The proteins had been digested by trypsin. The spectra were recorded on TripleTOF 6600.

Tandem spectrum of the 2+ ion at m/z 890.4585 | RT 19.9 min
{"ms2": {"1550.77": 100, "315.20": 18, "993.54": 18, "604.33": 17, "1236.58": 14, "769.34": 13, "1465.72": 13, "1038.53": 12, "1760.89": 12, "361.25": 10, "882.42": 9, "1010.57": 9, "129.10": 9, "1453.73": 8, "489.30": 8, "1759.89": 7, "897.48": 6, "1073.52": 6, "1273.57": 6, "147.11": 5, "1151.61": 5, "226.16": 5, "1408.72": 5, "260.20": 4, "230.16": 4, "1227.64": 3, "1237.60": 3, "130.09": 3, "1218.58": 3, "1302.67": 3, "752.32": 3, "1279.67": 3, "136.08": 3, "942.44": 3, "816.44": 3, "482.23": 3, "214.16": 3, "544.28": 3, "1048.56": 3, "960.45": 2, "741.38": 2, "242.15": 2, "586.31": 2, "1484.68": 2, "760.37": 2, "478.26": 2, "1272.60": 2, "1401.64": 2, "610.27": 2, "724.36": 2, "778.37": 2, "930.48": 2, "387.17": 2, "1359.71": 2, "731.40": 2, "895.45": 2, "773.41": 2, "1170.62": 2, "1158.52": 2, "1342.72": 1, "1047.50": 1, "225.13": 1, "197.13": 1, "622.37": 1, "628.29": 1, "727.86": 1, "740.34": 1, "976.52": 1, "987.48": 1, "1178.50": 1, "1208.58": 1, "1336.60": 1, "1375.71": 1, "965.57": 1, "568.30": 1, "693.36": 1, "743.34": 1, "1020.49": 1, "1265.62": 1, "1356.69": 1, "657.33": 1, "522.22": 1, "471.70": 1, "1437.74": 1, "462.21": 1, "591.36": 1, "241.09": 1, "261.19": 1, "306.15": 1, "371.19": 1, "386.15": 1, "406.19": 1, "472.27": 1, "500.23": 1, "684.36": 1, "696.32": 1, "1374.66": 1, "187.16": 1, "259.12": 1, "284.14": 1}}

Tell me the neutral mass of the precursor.
It is 1778.902 Da, since (m/z − 1.00728) × 2 gives that value.

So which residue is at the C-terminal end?
A, that is, alanine.

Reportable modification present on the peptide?
No modification to report.

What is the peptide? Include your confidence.
TKPPEGYDTVTLYPKA
Est. probability: 99%

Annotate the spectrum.
136.08  immonium Y
230.16  b2
315.20  y3
478.26  y4
591.36  y5
724.36  b13-H2O 2+
1170.62  y10
1227.64  y11
1302.67  b12
1356.69  y12
1437.74  a13
1453.73  y13
1465.72  b13
1550.77  y14

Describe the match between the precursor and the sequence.
With a calculated m/z of 890.4618, the error comes to -3.7 ppm.